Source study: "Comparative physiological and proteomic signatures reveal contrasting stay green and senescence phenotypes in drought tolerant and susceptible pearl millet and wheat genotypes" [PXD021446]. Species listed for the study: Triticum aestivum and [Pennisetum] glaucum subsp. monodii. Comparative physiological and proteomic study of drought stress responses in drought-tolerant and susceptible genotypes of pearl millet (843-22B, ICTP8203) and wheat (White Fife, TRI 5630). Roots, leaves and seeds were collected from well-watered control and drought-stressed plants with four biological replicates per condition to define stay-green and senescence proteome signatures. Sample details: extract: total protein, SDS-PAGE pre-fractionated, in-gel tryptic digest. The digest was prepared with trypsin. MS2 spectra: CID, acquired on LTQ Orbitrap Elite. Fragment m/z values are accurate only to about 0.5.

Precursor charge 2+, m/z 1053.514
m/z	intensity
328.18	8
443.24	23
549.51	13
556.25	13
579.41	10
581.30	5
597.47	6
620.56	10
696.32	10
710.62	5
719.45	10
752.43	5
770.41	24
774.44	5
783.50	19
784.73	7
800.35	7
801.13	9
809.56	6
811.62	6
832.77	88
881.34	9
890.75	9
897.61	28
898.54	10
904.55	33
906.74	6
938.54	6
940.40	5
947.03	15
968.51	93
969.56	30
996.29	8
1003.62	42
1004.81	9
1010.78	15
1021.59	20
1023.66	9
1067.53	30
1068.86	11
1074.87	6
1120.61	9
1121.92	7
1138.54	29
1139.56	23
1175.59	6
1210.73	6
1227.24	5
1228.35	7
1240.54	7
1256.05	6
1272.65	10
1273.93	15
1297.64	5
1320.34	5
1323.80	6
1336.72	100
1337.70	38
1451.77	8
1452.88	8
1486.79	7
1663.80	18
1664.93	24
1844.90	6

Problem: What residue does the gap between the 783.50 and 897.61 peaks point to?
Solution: The spacing comes out at 114.11. That corresponds to asparagine (N), residue mass 114.04.

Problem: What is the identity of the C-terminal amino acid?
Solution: Arginine (R).

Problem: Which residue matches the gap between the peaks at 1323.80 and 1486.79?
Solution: Taking the difference yields 162.99, in agreement with tyrosine (Y), residue mass 163.06.

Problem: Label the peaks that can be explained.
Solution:
* 328.18 = b3
* 443.24 = b4
* 549.51 = y4
* 620.56 = y5 or y11 2+
* 752.43 = b7-H2O
* 770.41 = b7
* 783.50 = y6
* 832.77 = y15 2+
* 897.61 = y7
* 898.54 = y7 iso1
* 940.40 = a9
* 968.51 = y8 or b9
* 1021.59 = b10-H2O
* 1067.53 = y9
* 1120.61 = b11-H2O
* 1138.54 = y10 or b11
* 1323.80 = b13
* 1336.72 = y12
* 1337.70 = y12 iso1
* 1451.77 = y13
* 1452.88 = y13 iso1
* 1486.79 = b14
* 1663.80 = y15

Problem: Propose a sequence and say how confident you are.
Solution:
1. ITIDPDDPTAVANYAQVM(ox)R [99%]

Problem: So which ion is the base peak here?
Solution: The identity of the m/z 1336.72 peak is y12: the last 12 residues (PTAVANYAQVMR), charge 1+.

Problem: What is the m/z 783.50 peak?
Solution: The ion y6 accounts for m/z 783.50: the last 6 residues (YAQVMR), charge 1+.

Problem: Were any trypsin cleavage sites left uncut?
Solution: No, none.